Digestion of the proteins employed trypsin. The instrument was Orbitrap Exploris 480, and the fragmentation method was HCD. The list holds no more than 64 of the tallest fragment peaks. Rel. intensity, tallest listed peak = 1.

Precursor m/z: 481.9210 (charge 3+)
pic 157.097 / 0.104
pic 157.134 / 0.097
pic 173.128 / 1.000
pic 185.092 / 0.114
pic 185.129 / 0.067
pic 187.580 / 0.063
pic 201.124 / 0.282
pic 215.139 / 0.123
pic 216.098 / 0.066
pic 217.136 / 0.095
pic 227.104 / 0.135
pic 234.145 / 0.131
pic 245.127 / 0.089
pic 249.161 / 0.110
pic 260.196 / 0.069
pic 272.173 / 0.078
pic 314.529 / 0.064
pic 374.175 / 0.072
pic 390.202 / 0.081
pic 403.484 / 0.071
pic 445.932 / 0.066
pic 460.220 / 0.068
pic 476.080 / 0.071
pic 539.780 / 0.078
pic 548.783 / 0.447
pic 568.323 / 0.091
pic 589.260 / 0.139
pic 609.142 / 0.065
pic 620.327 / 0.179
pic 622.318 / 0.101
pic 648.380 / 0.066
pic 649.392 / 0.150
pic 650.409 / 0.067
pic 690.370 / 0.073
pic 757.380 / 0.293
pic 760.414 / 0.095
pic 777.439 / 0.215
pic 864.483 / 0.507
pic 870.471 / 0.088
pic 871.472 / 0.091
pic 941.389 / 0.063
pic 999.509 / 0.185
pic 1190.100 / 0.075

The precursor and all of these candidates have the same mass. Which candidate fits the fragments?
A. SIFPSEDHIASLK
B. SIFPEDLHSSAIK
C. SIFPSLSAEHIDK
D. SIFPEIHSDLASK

D, namely SIFPEIHSDLASK. Matched b and y ions stand at 5 for A, 6 for B, 4 for C and 8 for D.

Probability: 99%
Peaks accounted for: 173.13 (a2), 548.78 (y10++), 757.38 (y7), 201.12 (b2), 999.51 (y9), 620.33 (y6), 227.10 (int PE), 234.15 (y2), 622.32 (y11++), 157.13 (int LA-CO), 217.14 (int FP-CO), 871.47 (y8 iso1), 245.13 (int FP), 870.47 (y8), 539.78 (y10-H2O++), 185.13 (int LA)